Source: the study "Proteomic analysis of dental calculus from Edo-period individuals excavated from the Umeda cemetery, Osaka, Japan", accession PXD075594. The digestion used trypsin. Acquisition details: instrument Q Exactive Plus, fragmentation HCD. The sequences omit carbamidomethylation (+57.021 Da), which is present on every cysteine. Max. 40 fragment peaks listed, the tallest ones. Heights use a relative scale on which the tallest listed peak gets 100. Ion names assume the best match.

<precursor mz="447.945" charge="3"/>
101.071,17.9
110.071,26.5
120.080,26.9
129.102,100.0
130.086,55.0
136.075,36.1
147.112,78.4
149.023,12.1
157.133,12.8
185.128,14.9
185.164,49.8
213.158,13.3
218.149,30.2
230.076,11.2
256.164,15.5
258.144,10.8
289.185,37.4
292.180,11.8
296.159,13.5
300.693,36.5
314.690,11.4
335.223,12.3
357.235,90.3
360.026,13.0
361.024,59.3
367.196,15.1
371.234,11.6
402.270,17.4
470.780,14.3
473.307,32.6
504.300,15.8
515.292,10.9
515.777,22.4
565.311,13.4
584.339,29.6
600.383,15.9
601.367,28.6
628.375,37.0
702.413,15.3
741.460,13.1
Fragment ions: 101.07 [immonium Q], 129.10 [y1-H2O], 130.09 [y1-NH3], 147.11 [y1], 218.15 [y2], 256.16 [internal-AIA], 289.19 [y3], 314.69 [b5(2+)], 371.23 [b6(2+)], 402.27 [y4], 470.78 [b8(2+)], 473.31 [y5], 515.29 [b4], 584.34 [y6-NH3], 600.38 [a5], 601.37 [y6], 628.38 [b5], 741.46 [b6]
Candidate: TKRELIQAIAAK
Conf.: 99%
Also possible: none close
Mods: none
Calculated mass: 1340.8140 Da
Share of listed intensity explained: 51%
Bonds covered: 8 of 11
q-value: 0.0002
Residues whose order the peaks leave open: T1-E4